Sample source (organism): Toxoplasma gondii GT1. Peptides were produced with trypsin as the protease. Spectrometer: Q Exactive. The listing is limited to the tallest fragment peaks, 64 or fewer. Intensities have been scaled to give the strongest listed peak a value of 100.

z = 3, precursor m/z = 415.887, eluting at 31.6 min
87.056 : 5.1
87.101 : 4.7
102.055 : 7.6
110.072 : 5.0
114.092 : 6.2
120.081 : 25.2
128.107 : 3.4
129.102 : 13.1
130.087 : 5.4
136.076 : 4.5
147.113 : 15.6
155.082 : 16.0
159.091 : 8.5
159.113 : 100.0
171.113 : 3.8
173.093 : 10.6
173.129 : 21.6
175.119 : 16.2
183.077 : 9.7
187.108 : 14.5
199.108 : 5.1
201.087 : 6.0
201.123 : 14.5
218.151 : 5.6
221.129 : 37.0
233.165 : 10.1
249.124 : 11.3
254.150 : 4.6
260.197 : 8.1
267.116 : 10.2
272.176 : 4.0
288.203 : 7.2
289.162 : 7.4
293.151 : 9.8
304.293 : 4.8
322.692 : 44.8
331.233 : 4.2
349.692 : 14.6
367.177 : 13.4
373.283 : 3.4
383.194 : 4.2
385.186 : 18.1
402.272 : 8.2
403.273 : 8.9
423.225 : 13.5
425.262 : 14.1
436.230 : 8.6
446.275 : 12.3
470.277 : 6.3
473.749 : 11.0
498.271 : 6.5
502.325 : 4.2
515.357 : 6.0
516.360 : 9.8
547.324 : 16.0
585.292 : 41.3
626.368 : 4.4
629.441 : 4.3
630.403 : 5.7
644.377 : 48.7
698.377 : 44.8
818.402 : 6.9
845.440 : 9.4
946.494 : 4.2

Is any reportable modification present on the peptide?
Yes - carbamidomethylation on C7.

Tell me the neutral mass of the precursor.
The m/z less the proton mass (1.00728), all multiplied by 3, is 1244.639 Da.

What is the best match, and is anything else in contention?
EAVTFLC[Carbamidomethyl]HIR, 99%

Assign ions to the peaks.
| m/z | ion |
|---|---|
| 698.377 | y5 |
| 585.292 | y4 |
| 120.081 | imm. F |
| 175.119 | y1 |
| 349.692 | y5++ |
| 425.262 | y3 |
| 423.225 | y6++ |
| 473.749 | y7++ |
| 173.093 | a2 |
| 293.151 | y4++ |
| 183.077 | b2-H2O |
| 845.440 | y6 |
| 102.055 | a1 |
| 288.203 | y2 |
| 201.087 | b2 |
| 110.072 | imm. H |
| 383.194 | b4-H2O |
| 946.494 | y7 |

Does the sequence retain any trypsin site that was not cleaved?
Missed cleavages: none.